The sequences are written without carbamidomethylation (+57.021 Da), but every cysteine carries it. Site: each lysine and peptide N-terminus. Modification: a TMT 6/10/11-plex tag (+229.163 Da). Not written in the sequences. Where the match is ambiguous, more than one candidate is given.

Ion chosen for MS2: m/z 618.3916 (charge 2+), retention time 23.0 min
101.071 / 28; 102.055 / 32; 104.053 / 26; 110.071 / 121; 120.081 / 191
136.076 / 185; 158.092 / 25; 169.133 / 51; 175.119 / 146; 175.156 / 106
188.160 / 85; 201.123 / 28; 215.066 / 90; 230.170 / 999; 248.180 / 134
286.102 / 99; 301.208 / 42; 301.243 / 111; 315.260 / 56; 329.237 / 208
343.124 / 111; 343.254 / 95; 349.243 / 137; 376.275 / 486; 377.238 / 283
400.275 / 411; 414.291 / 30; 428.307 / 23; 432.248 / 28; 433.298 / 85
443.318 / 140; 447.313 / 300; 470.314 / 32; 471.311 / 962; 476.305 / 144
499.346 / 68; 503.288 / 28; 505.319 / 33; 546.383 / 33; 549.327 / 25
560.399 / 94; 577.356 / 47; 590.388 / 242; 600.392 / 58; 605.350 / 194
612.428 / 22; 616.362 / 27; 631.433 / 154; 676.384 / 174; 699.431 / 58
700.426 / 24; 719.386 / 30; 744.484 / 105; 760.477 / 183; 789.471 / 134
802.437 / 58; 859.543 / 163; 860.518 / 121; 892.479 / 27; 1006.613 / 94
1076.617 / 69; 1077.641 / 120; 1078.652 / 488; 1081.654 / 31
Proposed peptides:
1. FVEALAK (confidence 99%)
Mods: only the fixed ones | Formula: C53[13C]8H100N10[15N]2O14 | Precursor error: -0.4 ppm | Backbone bonds with an ion: 6 of 6 | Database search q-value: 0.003 | Peptide ends: one end was not made by the enzyme
Ion assignments: y1+ at 376.275; y2+ at 447.313; y3+ at 560.399; y4+ at 631.433; y5+ at 760.477; y6+ at 859.543; b1+ at 377.238; b2+ at 476.305; b3+ at 605.350; b4+ at 676.384; b5+ at 789.471; a1+ at 349.243; a3+ at 577.356; immonium E at 102.055; immonium F at 120.081; tag ion at 230.170

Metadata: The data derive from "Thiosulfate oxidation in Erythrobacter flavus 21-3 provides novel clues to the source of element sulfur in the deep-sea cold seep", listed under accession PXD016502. The sample derives from Qipengyuania flava. Sample details: strain: 21-3; genome: CP032228; material: cells; genotype: wild type; medium: 2216E marine broth in artificial seawater. Proteolytic enzyme: trypsin. MS2 spectra: HCD, acquired on Q Exactive Plus.